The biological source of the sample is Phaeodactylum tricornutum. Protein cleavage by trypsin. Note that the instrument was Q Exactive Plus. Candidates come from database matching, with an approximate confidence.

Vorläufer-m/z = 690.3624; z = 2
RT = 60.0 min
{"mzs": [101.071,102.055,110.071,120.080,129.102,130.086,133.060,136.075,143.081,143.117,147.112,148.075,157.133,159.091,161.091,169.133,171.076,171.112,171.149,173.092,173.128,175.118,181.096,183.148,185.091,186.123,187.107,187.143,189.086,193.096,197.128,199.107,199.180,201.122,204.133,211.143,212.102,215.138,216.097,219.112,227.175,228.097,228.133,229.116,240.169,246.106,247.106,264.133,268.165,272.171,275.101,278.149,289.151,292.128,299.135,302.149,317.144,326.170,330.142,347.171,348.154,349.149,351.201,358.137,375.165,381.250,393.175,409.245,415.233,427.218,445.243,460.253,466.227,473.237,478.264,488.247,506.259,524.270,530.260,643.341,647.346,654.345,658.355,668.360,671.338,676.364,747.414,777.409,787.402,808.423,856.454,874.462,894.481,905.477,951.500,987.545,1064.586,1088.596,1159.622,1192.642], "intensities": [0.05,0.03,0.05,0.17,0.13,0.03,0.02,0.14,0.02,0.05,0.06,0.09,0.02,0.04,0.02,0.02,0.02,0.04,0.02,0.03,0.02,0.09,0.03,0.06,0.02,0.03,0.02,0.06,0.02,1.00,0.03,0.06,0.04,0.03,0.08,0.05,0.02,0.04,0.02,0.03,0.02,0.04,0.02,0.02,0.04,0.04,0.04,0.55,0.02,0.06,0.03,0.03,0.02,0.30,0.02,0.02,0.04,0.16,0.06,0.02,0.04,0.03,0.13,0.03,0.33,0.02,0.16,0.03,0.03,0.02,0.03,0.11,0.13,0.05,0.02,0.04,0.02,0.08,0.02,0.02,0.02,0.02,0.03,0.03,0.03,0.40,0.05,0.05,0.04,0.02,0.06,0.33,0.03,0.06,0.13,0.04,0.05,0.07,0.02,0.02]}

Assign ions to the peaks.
{"y1+": 147.112, "y2+": 204.133, "y3+": 351.201, "y4+": 466.227, "y6+": 676.364, "y7+": 777.409, "y8+": 874.462, "y9+": 987.545, "y10+": 1088.596, "y11+": 1159.622, "b2+": 292.128, "b3+": 393.175, "b4+": 506.259, "y1-H2O+": 129.102, "y1-NH3+": 130.086, "y2-H2O+": 186.123, "y2-NH3+": 187.107, "y6-H2O+": 658.355, "y8-H2O+": 856.454, "b3-H2O+": 375.165, "b4-H2O+": 488.247, "a1+": 193.096, "a2+": 264.133, "a4+": 478.264, "PT-CO internal": 171.112, "AT internal": 173.092, "PT-H2O internal": 181.096, "LP-CO internal": 183.148, "TL-CO internal": 187.143, "TL-H2O internal": 197.128, "PT internal": 199.107, "ID-CO internal": 201.122, "LP internal": 211.143, "TL internal": 215.138, "ID internal": 229.116, "PID internal": 326.170, "LPTP internal": 409.245, "TPID internal": 427.218, "PIDF internal": 473.237, "PTPID internal": 524.270, "PIDFG internal": 530.260, "PTPIDF internal": 671.338, "F immonium": 120.080, "Y immonium": 136.075}

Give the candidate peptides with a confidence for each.
(+57.02)-YATLPTPIDFGK
Certainty: fairly confident
Other contenders: n/a

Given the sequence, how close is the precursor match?
-2.2 ppm, based on a calculated m/z of 690.3639.